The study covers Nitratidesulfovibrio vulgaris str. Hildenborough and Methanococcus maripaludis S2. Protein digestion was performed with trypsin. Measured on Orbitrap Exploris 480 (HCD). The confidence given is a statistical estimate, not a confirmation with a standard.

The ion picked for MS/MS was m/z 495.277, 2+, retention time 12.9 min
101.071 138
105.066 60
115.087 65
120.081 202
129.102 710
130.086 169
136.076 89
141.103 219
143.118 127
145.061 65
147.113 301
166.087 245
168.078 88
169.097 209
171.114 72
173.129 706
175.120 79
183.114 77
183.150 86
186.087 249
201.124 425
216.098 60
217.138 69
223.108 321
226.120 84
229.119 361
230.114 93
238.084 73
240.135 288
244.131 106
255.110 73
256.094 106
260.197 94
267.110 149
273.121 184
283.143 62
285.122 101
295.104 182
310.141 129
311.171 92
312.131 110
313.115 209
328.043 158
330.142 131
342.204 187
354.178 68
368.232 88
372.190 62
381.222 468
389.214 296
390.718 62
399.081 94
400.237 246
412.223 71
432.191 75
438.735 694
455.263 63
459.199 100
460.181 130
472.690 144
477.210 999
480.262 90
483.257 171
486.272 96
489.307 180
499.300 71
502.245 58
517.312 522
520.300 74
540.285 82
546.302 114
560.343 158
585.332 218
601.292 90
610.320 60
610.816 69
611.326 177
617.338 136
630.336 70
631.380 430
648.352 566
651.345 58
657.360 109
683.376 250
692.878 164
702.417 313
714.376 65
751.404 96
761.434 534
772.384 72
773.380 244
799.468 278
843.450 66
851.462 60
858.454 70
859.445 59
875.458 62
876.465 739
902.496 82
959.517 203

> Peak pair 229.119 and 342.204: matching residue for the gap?
Observed difference: 113.085. Matching residue: leucine or isoleucine (L/I). Residue mass: 113.084.

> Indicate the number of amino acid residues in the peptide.
9 residues.

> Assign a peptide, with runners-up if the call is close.
IDLMKGNAK - firm, 99%

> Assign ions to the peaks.
876.47  y(8)+
129.10  y(1)-H2O+
438.74  y(8)++
648.35  y(6)+
761.43  y(7)+
517.31  y(5)+
381.22  y(7)++
201.12  a(2)+
229.12  b(2)+
147.11  y(1)+
389.21  y(4)+
342.20  b(3)+
130.09  y(1)-NH3+
486.27  parent-H2O++
858.45  y(8)-H2O+
843.45  b(8)+
372.19  y(4)-NH3+
859.45  y(8)-NH3+

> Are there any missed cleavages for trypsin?
missed=1; after K5.

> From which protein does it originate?
Malate dehydrogenase (mdh, Q6LZI3, Methanococcus maripaludis), residues 93 to 101.

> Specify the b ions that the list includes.
b2, b3 and b8.